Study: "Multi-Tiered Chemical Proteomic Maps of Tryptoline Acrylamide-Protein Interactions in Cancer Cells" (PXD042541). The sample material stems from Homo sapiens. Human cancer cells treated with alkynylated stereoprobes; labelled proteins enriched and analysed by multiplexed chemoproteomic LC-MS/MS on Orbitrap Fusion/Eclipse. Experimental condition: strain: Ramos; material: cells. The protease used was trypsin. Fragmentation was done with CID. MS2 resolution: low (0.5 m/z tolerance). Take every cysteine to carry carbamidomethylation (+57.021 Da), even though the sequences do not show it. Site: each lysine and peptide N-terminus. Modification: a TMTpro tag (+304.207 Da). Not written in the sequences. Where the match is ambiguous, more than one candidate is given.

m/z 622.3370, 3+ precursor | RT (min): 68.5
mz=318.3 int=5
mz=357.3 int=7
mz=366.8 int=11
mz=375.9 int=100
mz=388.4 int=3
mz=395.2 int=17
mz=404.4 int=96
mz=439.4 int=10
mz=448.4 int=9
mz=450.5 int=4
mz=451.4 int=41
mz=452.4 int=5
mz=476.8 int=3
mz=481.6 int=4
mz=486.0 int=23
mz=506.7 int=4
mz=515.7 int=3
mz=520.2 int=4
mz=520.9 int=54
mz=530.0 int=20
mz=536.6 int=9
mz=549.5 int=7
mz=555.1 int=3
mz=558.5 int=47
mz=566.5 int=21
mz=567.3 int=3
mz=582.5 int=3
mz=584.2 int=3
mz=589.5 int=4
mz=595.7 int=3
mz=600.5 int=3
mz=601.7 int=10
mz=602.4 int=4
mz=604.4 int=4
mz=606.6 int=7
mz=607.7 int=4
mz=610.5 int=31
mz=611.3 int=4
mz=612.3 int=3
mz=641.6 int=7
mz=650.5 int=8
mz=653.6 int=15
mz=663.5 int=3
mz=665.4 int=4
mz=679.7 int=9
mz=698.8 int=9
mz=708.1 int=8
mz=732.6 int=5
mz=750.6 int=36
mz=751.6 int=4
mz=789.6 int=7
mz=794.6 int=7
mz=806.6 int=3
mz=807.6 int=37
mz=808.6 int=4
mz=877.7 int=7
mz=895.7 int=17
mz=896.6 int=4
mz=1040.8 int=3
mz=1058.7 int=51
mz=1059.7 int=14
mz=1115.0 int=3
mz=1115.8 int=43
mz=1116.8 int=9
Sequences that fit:
1. NFLDTYGPSDK (prob. 0.99)
Chemical formula: C72[13C]14H131N15[15N]4O26
Monoisotopic mass: 1863.9864 Da
Precursor error: +1.5 ppm
Matched intensity: 77%
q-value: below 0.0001
Measured neutral mass: 1863.989 Da
Order not shown by the fragments: N1-L3, S9-D10
Marked peaks: 375.9 -> y4²⁺; 404.4 -> y5²⁺; 520.9 -> b6-H2O²⁺; 1058.7 -> b6; 558.5 -> b7²⁺; 1115.8 -> b7; 451.4 -> y1; 807.6 -> y5; 750.6 -> y4; 486.0 -> y6²⁺; 566.5 -> y2 or b2; 530.0 -> b6²⁺; 895.7 -> b5; 653.6 -> y3; 1059.7 -> b6 iso1; 439.4 -> b5-H2O²⁺; 448.4 -> b5²⁺; 1116.8 -> b7 iso1; 679.7 -> b3; 536.6 -> y7²⁺; 708.1 -> b10²⁺; 650.5 -> y9²⁺ or b9²⁺; 794.6 -> b4; 452.4 -> y1 iso1; 732.6 -> y4-H2O; 808.6 -> y5 iso1; 751.6 -> y4 iso1; 896.6 -> b5 iso1